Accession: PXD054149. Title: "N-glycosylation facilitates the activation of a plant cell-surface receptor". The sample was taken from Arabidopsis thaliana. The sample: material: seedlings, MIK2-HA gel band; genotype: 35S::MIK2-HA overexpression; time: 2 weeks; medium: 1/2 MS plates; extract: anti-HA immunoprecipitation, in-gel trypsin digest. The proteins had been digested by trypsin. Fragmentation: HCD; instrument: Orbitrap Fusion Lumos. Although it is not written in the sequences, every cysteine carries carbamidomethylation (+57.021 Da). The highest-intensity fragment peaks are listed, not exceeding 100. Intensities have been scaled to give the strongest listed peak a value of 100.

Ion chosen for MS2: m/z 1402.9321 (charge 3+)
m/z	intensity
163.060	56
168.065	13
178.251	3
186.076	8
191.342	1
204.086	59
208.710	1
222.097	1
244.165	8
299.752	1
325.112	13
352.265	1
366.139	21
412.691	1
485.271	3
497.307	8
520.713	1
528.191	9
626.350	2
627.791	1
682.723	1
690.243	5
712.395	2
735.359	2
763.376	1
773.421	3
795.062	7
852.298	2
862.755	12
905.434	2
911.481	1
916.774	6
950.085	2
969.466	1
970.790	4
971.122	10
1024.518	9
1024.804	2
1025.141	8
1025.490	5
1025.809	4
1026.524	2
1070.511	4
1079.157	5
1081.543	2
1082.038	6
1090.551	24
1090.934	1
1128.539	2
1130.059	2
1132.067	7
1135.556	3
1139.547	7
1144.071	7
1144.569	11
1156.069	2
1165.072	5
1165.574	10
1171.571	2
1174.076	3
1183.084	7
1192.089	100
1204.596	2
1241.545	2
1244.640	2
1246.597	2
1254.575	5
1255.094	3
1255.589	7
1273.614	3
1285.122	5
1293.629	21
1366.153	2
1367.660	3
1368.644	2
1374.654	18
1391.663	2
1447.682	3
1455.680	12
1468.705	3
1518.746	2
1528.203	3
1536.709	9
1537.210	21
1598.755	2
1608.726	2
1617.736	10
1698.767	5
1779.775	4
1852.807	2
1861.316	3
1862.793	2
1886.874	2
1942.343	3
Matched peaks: 168.065 (HexNAc-2H2O oxonium); 186.076 (HexNAc-H2O oxonium); 204.086 (HexNAc oxonium); 244.165 (y(2)); 366.139 (HexHexNAc oxonium); 485.271 (b(5)); 497.307 (y(5)); 528.191 (Hex2HexNAc oxonium); 626.350 (y(6)); 627.791 (y(11)^2+); 712.395 (b(7)); 773.421 (y(7)); 795.062 (Y1^3+); 862.755 (Y2^3+); 916.774 (Y3^3+); 970.790 (Y4^3+); 971.122 (Y4^3+ M+1); 1024.518 (y(9)); 1024.804 (Y5^3+); 1090.551 (Y0^2+); 1139.547 (y(10)); 1192.089 (Y1^2+); 1254.575 (y(11)); 1255.589 (y(11) M+1); 1293.629 (Y2^2+); 1367.660 (y(12)); 1374.654 (Y3^2+); 1455.680 (Y4^2+); 1468.705 (y(13)); 1536.709 (Y5^2+); 1537.210 (Y5^2+ M+1)
Suggested sequence: GGKLEN[Glycan:HexNAc2Hex10]LTLDDNHFEGPVPK - 90%
Modified residues: an N-glycan of composition HexNAc2Hex10 on N6
Molecular formula: C172H276N28O92
Calculated mass: 4205.7779 Da
Precursor error: -0.8 ppm
Backbone bonds with an ion: 10 of 19
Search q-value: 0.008
Residues the ladder does not order: G1-E5, N6-L7, N12-H13, G16-V18, P19-K20